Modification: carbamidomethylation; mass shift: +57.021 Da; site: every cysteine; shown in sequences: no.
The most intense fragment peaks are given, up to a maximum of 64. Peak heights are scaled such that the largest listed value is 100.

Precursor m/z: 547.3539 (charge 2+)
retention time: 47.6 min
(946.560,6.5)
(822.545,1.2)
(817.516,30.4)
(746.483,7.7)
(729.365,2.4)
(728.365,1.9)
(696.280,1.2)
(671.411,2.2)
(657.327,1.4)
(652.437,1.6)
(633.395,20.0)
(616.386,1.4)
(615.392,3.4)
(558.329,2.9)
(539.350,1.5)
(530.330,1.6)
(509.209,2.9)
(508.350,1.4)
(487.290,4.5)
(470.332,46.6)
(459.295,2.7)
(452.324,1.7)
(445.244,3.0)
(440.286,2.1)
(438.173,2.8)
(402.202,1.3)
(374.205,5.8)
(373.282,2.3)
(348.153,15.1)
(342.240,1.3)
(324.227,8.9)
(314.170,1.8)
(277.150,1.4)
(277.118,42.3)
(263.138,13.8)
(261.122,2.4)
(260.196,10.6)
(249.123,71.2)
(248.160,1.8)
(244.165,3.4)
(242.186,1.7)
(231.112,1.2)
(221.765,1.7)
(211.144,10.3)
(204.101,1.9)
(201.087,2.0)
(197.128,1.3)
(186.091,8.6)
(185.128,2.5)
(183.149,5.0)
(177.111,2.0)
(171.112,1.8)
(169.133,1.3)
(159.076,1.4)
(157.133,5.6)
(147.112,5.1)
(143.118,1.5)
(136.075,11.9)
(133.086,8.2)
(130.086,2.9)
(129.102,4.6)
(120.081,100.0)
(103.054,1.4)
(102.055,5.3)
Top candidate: TGLGLLVPVPK
Chance of being right: 90%
Competing matches: nothing close
Mods: none; Chemical formula: C52H92N12O13; Monoisotopic mass: 1092.6907 Da; Precursor mass error: +2.3 ppm; Share of listed intensity explained: 5%; Observed mass: 1092.693 Da; Residues the ladder does not order: T1-G2, G4-L5, P8-V9
Matched peaks: 129.10 is y1-H2O, 130.09 is y1-NH3, 147.11 is y1, 159.08 is b2, 244.17 is y2, 440.29 is y4, 539.35 is y5, 652.44 is y6, 822.55 is y8
Further peaks fit a co-eluting peptide: FEAIYPLLK (2+), giving 260.20 is y2, 277.12 is b2, 348.15 is b3, 373.28 is y3, 470.33 is y4, 633.40 is y5, 746.48 is y6, 817.52 is y7, 946.56 is y8

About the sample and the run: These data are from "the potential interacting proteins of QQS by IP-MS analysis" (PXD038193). Biological source: Arabidopsis thaliana. Sample details: material: anthers; time: flower stage 12-15; genotype: wild type; extract: anti-FLAG immunoprecipitation. Protein digestion was performed with trypsin. How were the spectra acquired? On LTQ, using HCD.